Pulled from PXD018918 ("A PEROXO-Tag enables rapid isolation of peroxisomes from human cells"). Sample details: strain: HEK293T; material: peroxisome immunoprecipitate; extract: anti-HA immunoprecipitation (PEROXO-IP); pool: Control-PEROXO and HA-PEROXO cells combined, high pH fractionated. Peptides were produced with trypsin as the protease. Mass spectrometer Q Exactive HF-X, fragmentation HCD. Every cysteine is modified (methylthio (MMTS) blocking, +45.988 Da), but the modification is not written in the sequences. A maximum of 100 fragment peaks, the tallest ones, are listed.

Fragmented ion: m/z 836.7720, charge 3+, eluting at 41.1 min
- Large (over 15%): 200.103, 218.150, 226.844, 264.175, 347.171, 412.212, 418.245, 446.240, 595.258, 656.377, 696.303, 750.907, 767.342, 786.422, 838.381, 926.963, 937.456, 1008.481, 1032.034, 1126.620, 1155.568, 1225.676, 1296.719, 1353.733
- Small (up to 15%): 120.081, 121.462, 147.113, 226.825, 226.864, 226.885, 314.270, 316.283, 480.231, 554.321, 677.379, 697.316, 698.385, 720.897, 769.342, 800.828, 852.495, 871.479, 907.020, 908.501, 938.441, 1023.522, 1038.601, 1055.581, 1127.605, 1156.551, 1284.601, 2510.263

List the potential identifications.
AQFVPLPVSVSVEFAVAATDCIAK
Reliability: 90%
Alternative assignments: none in contention

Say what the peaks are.
ion	m/z
y1	147.113
y2	218.150
y4	480.231
y5	595.258
y6	696.303
y7	767.342
y8	838.381
y9	937.456
y10	1008.481
y12	1284.601
y18^2+	926.963
y20^2+	1032.034
b2	200.103
b3	347.171
b4	446.240
b6	656.377
b8	852.495
b10	1038.601
b13	1353.733
y20-NH3^2+	1023.522
a4	418.245
immonium F	120.081

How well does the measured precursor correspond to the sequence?
Since the calculated m/z is 836.7674, the error works out to +5.5 ppm.